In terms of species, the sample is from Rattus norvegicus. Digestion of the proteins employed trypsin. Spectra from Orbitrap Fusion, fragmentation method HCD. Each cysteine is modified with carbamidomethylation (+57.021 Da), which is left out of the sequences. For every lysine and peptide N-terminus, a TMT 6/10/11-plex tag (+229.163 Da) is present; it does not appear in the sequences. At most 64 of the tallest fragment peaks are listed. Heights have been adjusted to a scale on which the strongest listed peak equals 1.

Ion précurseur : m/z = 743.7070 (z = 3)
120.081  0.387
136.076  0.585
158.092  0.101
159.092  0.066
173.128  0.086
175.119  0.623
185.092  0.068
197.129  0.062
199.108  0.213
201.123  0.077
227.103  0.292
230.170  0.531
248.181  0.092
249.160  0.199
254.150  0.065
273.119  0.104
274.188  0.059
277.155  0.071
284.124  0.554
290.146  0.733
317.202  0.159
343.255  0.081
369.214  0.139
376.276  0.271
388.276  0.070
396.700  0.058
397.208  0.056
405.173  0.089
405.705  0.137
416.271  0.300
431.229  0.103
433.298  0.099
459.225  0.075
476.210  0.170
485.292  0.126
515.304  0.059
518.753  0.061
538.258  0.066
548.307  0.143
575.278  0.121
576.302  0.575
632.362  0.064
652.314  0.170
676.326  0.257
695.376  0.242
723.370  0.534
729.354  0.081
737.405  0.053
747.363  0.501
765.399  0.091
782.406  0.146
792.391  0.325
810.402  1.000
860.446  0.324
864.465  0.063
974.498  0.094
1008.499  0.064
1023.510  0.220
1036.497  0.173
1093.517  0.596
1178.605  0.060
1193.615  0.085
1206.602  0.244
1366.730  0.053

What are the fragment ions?
175.12 y1 +R
290.15 y2 +D
405.17 y3 +D
476.21 y4 +A
575.28 y5 +V
676.33 y6 +T
747.36 y7 +A
860.45 y8 +L
1023.51 y9 +Y
1193.62 y11 +GL
317.20 b1 +S
416.27 b2 +V
576.30 b3 +C
723.37 b4 +F
810.40 b5 +S
1036.50 b7 +PE
1093.52 b8 +G
1206.60 b9 +L
158.09 y1-NH3
273.12 y2-NH3
729.35 y7-H2O
792.39 b5-H2O
388.28 a2
548.31 a3
695.38 a4
782.41 a5
1008.50 a7
1178.61 a9
173.13 internal-TV-CO
185.09 internal-SP
199.11 internal-PE-CO
201.12 internal-TV
227.10 internal-PE
249.16 internal-LY-CO
277.16 internal-LY
284.12 internal-PEG
397.21 internal-PEGL
120.08 imm(F)
136.08 imm(Y)
230.17 tag ion

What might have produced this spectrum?
- SVCFSPEGLYLATVADDR, probability 99%

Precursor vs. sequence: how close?
theoretical_mz=743.7068; error=+0.2 ppm.

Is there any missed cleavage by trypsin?
No.

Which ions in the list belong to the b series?
b1, b2, b3, b4, b5, b7, b8 and b9.